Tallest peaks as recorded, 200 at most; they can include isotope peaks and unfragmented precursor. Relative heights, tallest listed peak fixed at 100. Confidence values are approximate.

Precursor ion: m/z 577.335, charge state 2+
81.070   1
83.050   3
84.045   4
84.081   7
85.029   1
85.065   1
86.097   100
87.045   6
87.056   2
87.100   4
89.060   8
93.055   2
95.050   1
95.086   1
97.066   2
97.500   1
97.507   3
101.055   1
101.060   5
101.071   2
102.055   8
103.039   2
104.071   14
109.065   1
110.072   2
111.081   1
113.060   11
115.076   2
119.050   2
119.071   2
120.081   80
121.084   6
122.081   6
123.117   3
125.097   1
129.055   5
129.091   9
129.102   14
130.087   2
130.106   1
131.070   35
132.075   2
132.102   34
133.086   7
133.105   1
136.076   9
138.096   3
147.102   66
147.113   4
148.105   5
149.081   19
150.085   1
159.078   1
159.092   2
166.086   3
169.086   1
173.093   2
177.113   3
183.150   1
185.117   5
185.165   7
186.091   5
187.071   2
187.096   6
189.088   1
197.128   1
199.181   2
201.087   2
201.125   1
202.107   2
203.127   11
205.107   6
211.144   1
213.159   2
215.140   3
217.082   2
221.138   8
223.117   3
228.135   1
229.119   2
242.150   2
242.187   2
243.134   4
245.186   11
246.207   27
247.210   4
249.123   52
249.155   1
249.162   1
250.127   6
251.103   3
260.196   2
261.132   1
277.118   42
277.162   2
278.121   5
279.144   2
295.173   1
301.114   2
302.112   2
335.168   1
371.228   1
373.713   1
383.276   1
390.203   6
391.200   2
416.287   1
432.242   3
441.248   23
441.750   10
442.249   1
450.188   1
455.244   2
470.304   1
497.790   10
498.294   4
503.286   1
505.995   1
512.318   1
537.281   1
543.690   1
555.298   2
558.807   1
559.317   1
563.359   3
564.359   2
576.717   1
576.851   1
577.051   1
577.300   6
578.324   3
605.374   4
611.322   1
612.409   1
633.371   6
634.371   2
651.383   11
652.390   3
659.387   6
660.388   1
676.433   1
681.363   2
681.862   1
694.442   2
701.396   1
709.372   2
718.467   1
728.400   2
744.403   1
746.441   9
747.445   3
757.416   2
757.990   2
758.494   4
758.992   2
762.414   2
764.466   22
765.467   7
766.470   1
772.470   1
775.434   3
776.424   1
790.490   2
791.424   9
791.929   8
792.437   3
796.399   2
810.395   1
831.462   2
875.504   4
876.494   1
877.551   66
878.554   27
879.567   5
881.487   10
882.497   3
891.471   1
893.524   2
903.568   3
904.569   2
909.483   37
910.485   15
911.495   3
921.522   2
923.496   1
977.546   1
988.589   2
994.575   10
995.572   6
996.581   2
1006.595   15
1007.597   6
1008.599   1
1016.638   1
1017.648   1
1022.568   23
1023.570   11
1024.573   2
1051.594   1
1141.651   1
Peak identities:
132.102 y1
245.186 y2
651.383 y5
764.466 y6
877.551 y7
1006.595 y8
277.118 b2
390.203 b3
503.286 b4
659.387 b5
373.713 b6++
909.483 b7
455.244 b7++
1022.568 b8
633.371 y5-H2O
988.589 y8-H2O
891.471 b7-H2O
249.123 a2
881.487 a7
994.575 a8
215.140 internal EL-CO
243.134 internal EL
251.103 internal SY
383.276 internal LLR
512.318 internal ELLR
84.045 immonium E-H2O
86.097 immonium L/I
102.055 immonium E
120.081 immonium F
136.076 immonium Y
87.100 immonium L/I 13C
121.084 immonium F 13C
133.105 y1 13C
250.127 a2 13C
278.121 b2 13C
634.371 y5-H2O 13C
652.390 y5 13C
660.388 b5 13C
765.467 y6 13C
766.470 y6 13C2
878.554 y7 13C
882.497 a7 13C
910.485 b7 13C
911.495 b7 13C2
995.572 a8 13C
996.581 a8 13C2
1007.597 y8 13C
1008.599 y8 13C2
1023.570 b8 13C
1024.573 b8 13C2
Likeliest peptide: FELLRSYLL
Assignment confidence: confident, 99%
Competing matches: none in contention
Modified residues: none | Monoisotopic mass: 1152.6543 Da | Species: Homo sapiens

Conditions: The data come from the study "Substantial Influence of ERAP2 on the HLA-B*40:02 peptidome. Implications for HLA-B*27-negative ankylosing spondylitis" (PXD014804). Organism of origin: Homo sapiens. The sample: strain: HMy2.C1R transfected with HLA-B*40:02; material: B lymphoblastoid cells; extract: HLA class I-bound peptides (W6/32 immunoaffinity, acid elution). Which protease was used? None; the peptides were measured undigested. Instrument: Q Exactive, HCD.